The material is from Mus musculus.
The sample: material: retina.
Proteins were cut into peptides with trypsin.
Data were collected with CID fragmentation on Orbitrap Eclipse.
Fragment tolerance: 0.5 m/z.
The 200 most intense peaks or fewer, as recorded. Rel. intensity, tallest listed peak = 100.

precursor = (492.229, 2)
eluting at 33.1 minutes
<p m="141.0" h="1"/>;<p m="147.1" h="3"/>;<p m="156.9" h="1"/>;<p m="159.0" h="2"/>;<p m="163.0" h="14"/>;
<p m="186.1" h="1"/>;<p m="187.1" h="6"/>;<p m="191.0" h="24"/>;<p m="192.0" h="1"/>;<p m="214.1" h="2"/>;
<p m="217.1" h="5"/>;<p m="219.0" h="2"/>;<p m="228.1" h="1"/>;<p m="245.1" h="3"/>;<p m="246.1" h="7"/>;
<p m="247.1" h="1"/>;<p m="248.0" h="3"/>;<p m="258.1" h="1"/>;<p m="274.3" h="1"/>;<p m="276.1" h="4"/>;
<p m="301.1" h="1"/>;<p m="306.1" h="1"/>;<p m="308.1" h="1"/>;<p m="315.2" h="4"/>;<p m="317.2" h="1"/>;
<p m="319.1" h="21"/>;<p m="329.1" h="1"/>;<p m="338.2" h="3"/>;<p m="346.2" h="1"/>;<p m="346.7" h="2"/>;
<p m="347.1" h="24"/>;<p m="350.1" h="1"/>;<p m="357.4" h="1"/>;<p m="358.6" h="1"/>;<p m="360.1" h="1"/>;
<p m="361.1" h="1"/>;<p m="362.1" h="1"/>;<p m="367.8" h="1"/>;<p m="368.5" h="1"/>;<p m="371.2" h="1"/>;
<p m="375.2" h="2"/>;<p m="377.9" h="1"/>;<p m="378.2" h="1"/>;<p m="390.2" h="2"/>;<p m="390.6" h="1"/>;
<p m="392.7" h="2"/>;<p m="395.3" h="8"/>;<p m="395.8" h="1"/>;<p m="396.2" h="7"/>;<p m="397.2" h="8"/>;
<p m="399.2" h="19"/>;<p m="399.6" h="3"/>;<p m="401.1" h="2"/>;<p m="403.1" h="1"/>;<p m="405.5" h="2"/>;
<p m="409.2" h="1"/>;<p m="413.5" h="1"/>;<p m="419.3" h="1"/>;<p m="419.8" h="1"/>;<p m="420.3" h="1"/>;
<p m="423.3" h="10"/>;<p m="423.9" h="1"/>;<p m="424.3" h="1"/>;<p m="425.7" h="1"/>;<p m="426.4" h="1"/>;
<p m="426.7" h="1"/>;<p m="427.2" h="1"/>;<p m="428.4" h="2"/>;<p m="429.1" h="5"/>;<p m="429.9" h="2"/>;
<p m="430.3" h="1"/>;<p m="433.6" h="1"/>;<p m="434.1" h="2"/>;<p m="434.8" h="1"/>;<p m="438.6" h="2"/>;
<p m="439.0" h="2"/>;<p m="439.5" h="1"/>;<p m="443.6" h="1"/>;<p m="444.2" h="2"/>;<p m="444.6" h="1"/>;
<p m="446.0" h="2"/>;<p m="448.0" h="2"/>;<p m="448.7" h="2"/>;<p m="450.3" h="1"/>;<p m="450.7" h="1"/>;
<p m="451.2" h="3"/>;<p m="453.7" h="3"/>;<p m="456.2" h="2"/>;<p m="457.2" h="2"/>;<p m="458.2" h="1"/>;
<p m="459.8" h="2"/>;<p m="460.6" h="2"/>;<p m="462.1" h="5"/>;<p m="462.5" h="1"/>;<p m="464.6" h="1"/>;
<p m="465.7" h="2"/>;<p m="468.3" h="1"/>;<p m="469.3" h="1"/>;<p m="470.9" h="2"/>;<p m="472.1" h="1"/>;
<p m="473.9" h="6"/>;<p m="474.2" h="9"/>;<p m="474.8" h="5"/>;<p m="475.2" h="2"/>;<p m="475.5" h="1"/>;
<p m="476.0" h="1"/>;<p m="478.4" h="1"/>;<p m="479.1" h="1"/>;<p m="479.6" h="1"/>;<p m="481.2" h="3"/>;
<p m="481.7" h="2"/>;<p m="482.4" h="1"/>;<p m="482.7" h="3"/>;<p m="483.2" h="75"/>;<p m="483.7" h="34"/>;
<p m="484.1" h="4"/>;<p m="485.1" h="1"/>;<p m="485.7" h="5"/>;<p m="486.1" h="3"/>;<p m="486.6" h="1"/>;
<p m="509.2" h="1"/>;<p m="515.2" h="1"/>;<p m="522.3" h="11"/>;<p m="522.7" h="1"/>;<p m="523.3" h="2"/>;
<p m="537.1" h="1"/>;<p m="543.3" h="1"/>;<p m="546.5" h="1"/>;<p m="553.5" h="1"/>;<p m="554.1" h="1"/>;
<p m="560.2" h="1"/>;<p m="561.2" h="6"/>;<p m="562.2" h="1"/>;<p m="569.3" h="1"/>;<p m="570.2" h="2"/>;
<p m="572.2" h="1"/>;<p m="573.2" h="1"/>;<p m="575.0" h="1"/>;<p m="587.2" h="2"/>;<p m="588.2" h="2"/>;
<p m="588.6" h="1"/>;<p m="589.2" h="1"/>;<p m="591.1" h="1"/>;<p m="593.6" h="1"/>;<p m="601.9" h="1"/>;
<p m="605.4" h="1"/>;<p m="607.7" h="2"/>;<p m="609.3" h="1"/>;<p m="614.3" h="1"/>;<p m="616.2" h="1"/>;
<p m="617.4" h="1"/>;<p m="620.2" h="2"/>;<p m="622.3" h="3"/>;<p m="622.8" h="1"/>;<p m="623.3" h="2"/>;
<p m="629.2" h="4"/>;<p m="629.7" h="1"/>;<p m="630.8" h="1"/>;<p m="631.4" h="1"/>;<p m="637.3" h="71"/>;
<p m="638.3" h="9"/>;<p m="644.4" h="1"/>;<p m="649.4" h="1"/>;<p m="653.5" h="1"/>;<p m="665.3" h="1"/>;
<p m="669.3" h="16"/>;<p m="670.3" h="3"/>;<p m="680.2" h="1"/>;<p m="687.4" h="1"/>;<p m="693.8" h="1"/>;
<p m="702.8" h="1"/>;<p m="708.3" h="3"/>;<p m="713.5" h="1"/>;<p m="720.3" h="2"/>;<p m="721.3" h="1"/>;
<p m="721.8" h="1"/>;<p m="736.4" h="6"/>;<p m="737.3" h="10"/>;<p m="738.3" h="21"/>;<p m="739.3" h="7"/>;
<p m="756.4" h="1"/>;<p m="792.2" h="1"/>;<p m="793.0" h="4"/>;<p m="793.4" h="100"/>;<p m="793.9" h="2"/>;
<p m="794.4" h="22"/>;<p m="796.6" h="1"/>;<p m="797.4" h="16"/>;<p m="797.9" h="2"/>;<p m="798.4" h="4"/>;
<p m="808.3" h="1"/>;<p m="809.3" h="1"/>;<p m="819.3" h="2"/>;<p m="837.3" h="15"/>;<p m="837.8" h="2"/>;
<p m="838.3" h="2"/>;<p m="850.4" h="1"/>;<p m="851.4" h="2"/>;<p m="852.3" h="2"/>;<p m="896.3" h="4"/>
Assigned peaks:
y1	147.1
a2	163.0
b2	191.0
y2	246.1
b3	248.0
y5^2+ or a4	319.1
b4	347.1
b5	462.1
prec-18^2+	483.2
y4	522.3
y5	637.3
y5 M+1	638.3
y6	736.4
b7	738.3
b7 M+1	739.3
y7	793.4
b8-18	819.3
b8	837.3
y8	896.3
Candidate sequences:
#1 SCGVDFEVK: very strong
Chemical formula: C42H66N10O15S; Monoisotopic mass: 982.4430 Da; Matched intensity: 49%; Protein match: S-arrestin (Sag, P20443); Measured neutral mass: 982.443 Da